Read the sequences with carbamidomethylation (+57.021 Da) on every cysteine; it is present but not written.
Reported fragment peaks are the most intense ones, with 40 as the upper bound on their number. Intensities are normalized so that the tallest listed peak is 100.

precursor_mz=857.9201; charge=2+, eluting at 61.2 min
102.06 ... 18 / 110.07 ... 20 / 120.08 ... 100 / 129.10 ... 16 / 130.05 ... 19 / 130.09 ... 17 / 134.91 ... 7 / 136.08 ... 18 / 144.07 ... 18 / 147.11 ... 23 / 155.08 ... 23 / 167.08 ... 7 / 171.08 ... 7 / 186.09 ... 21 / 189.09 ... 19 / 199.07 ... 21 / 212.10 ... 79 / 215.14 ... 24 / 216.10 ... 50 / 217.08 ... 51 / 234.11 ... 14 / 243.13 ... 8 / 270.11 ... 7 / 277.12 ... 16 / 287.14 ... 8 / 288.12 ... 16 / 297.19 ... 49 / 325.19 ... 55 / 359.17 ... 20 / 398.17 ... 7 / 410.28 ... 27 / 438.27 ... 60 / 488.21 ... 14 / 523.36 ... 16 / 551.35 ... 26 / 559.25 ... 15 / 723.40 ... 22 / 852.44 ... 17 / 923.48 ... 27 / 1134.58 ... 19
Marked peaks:
- y_2, 234.11
- b_2, 155.08
- b_3, 212.10
- b_4, 325.19
- b_5, 438.27
- b_6, 551.35
- b_8, 723.40
- b_9, 852.44
- b_10, 923.48
- b_12, 1134.58
- y_1-18, 102.06
- y_2-18, 216.10
- y_2-17, 217.08
- y_3-18, 287.14
- y_3-17, 288.12
- a_4, 297.19
- a_5, 410.28
- a_6, 523.36
- internal AN, 186.09
- internal FE, 277.12
- internal PNF, 359.17
- internal PNFE, 488.21
- internal PNFEA, 559.25
- imm. F, 120.08
Best match: PGGLLLGDEAPNFEANT (prob. 99%)
PTMs: none; Chemical formula: C75H115N19O27; Theoretical neutral mass: 1713.8210 Da; Share of listed intensity explained: 76%; Bond coverage: 10 of 16; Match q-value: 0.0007; Species: Mus musculus

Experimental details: The biological material was derived from Mus musculus. Sample details: treatment: germ-free. Proteins were digested with trypsin. Tandem mass spectra were obtained by HCD.